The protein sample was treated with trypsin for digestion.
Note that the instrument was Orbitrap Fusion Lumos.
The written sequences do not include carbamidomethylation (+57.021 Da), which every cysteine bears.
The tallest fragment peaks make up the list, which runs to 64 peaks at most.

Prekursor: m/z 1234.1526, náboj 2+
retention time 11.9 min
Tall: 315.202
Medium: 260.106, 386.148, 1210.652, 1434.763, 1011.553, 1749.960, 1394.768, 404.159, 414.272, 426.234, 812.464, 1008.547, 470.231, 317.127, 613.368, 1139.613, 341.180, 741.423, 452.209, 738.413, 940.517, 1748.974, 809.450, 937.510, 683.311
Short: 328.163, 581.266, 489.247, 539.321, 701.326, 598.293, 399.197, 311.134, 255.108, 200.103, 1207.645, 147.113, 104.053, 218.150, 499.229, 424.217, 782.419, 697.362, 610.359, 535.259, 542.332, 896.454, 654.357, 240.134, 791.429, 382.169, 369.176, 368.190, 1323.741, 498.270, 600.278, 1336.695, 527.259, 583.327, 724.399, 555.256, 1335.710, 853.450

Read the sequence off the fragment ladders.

A neutral mass of 2466.291 Da follows from the precursor at m/z 1234.1526 with charge 2+.

Stepping through the y ions from the C-terminus, beginning from water plus a proton (19.018):
y1 147.113: +128.095 = K
y2 218.150: +71.037 = A
y3 315.202: +97.052 = P
y4 414.272: +99.070 = V
y5 542.332: +128.060 = Q
y6 613.368: +71.036 = A
y7 741.423: +128.055 = Q
y8 812.464: +71.041 = A
y9 940.517: +128.053 = Q
y10 1011.553: +71.036 = A
y11 1139.613: +128.060 = Q
y12 1210.652: +71.039 = A
y13 1323.741: +113.089 = L/I
y14 1394.768: +71.027 = A
y? 1748.974: +354.206 = a gap, left open
End of the y ladder to MH+: 718.32 = a gap, left open

Beginning at a proton (1.007), read the b ions from the N-terminus:
b2 260.106: +259.099 = possibly C(+57.02) + V, or M + Q
b3 317.127: +57.021 = G
b4 404.159: +87.032 = S

Given the precursor mass, the b ion at 404.159 and the y ion at 1748.974 break bonds that are 315.17 apart: a gap, left open

So far the sequence reads {259.099}GS{315.17}{354.206}ALAQAQAQAQVPAK, with masses in place of the unread parts. I and L are not distinguished.

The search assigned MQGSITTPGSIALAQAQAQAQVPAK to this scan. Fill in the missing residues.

- MQ: calculated 259.099, observed 259.099
- ITT: calculated 315.179, observed 315.17
- PGSI: calculated 354.190, observed 354.206
Peptide mass: 2466.290 Da (calculated).

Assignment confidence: 99%
Assignments: 147.113 is y1 +K | 218.150 is y2 +A | 315.202 is y3 +P | 414.272 is y4 +V | 542.332 is y5 +Q | 613.368 is y6 +A | 741.423 is y7 +Q | 812.464 is y8 +A | 940.517 is y9 +Q | 1011.553 is y10 +A | 1139.613 is y11 +Q | 1210.652 is y12 +A | 1323.741 is y13 +L | 1394.768 is y14 +A | 1748.974 is y18 | 260.106 is b2 +MQ | 317.127 is b3 +G | 404.159 is b4 +S | 724.399 is y7-NH3 | 386.148 is b4-H2O | 499.229 is b5-H2O | 600.278 is b6-H2O | 701.326 is b7-H2O | 200.103 is int. AQ | 328.163 is int. QAQ | 399.197 is int. AQAQ | 426.234 is int. PGSIA | 539.321 is int. PGSIAL | 104.053 is imm(M)